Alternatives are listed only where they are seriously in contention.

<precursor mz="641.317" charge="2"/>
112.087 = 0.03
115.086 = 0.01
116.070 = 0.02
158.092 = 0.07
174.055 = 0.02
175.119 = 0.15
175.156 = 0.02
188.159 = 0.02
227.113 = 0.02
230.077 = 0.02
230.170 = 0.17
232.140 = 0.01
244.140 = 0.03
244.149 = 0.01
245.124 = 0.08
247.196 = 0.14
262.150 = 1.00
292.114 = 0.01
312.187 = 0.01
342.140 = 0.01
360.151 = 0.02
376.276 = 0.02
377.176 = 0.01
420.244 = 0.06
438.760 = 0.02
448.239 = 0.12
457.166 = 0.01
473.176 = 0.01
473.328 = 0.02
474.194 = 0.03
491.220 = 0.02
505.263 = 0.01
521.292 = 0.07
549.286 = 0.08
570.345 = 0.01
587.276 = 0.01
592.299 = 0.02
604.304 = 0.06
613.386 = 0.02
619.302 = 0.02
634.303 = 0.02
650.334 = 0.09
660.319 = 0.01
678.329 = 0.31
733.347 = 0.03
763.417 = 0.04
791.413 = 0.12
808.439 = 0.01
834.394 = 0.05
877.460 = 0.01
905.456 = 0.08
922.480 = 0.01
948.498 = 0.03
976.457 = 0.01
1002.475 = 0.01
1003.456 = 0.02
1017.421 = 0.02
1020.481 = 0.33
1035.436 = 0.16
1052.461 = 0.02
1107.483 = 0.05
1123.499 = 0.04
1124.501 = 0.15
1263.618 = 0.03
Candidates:
1. [TMT6plex]-W[Dioxidation]TEINDSR | highly likely
Molecular formula: C51[13C]4H85N14[15N]O20
Intensity explained: 75%
Bonds covered: 7 of 7
Protein's organism: Mus musculus
Observed mass: 1280.619 Da
Order not shown by the fragments: none
Fragment annotation: y1 = 175.119, y2 = 262.150, y3 = 377.176, y4 = 491.220, y5 = 604.304, y6 = 733.347, y7 = 834.394, b1 = 448.239, b2 = 549.286, b3 = 678.329, b4 = 791.413, b5 = 905.456, b6 = 1020.481, y1-NH3 = 158.092, y2-H2O = 244.140, y2-NH3 = 245.124, y3-NH3 = 360.151, y4-NH3 = 474.194, y5-NH3 = 587.276, b3-H2O = 660.319, b6-H2O = 1002.475, b6-NH3 = 1003.456, a1 = 420.244, a2 = 521.292, a3 = 650.334, a4 = 763.417, a5 = 877.460, int ND = 230.077, R-NH3 immonium = 112.087, intact tag = 230.170

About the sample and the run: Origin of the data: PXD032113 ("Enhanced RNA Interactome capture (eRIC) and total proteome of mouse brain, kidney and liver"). Origin (species): Mus musculus. The proteins were cleaved with trypsin. Acquisition was done on Orbitrap Fusion Lumos.